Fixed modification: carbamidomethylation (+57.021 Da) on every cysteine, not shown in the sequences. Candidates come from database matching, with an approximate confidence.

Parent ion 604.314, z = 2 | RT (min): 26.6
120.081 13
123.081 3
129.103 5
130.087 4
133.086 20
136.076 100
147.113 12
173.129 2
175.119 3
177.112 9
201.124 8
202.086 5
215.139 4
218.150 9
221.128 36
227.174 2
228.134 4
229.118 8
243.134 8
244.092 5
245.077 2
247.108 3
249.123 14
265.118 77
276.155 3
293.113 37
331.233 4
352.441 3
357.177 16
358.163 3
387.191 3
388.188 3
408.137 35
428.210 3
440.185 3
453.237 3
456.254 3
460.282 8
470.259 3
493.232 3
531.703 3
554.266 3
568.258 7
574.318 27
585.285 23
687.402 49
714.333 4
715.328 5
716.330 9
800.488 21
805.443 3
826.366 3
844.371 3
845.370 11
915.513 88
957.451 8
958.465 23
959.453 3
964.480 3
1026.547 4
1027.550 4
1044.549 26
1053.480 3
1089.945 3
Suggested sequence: YQ(deam)DILNEIAK [very high]
Modified residues: deamidation on Q2; Molecular formula: C54H86N12O19; Matched intensity: 70%; Cleavages seen: 9 of 9; Taxon: Homo sapiens; Order taken from the database: none
Matched peaks:
y1-H2O: 129.103
y1-NH3: 130.087
immonium Y: 136.076
y1: 147.113
y2-NH3: 201.124
int EI-CO: 215.139
y2: 218.150
int IL: 227.174
int LN: 228.134
int DI: 229.118
int EI: 243.134
int NE: 244.092
int Q(deam)D: 245.077
a2: 265.118
b2: 293.113
y3: 331.233
int LNE: 357.177
int Q(deam)DI: 358.163
b3: 408.137
int NEIA: 428.210
y4: 460.282
int ILNE: 470.259
y5: 574.318
y6: 687.402
y7: 800.488
y8: 915.513
y9-H2O: 1026.547
y9-H2O 13C: 1027.550
y9: 1044.549

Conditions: The biological material was derived from Homo sapiens. The digest was prepared with trypsin. Fragmentation technique: HCD.